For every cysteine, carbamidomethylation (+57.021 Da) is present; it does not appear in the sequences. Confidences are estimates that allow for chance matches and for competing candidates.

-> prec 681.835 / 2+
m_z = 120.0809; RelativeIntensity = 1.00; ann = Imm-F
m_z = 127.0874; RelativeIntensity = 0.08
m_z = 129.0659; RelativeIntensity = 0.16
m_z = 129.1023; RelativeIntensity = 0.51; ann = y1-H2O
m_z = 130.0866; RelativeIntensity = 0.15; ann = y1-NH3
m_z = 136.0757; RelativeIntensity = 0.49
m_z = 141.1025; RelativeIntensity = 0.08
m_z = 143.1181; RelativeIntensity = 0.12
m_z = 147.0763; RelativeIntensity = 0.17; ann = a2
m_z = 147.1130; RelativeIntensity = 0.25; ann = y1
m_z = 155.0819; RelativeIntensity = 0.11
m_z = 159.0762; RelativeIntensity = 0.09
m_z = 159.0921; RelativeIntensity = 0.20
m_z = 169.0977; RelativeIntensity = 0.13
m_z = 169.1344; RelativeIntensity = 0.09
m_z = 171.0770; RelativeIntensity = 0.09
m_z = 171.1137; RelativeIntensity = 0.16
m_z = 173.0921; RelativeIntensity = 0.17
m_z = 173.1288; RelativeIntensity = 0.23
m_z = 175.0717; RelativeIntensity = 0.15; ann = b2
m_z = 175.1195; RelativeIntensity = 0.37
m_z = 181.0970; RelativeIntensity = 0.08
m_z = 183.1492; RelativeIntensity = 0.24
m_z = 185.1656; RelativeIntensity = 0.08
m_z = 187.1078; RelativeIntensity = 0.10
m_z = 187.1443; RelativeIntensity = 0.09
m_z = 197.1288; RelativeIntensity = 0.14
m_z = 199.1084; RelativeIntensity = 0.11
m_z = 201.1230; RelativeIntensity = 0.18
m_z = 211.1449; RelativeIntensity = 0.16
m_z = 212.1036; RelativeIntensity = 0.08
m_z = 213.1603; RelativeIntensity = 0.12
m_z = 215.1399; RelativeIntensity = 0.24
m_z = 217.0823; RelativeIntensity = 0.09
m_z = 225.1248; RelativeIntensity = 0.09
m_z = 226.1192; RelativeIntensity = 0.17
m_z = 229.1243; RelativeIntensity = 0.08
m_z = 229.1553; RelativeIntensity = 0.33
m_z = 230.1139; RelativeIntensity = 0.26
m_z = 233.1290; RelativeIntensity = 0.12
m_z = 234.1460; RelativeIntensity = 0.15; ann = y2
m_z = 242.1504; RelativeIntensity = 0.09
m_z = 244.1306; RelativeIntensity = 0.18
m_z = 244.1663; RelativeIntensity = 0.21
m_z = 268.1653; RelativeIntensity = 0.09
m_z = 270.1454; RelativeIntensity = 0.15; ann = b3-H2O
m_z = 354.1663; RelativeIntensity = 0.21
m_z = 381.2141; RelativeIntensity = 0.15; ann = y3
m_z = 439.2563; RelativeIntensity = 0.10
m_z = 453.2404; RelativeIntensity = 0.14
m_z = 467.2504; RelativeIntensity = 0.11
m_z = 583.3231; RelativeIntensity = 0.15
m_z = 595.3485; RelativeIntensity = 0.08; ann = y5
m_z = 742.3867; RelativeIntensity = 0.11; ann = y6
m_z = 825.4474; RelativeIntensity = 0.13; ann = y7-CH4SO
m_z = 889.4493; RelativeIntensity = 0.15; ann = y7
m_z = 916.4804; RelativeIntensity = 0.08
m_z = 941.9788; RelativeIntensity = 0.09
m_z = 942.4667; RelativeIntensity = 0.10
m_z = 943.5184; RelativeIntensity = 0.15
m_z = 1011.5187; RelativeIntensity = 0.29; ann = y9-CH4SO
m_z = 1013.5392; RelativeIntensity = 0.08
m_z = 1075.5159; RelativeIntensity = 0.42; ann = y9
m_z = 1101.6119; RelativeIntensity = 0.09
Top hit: SSIGEFM[+15.9949]TLFSK, firm, 99%
Mods: oxidation on M7
Formula: C61H95N13O20S
Explained intensity: 35%
Protein match: Synaptobrevin homolog YKT6 (YKT6, A0ABP0DYC0)
Observed mass: 1361.655 Da
Residues the ladder does not order: G4-E5, T8-L9

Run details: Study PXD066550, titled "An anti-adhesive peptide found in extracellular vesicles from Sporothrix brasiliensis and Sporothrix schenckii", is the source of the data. Sample from Sporothrix sp. Peptides were generated by digestion with trypsin. Note that the data were acquired on Orbitrap Exploris 480 with HCD fragmentation.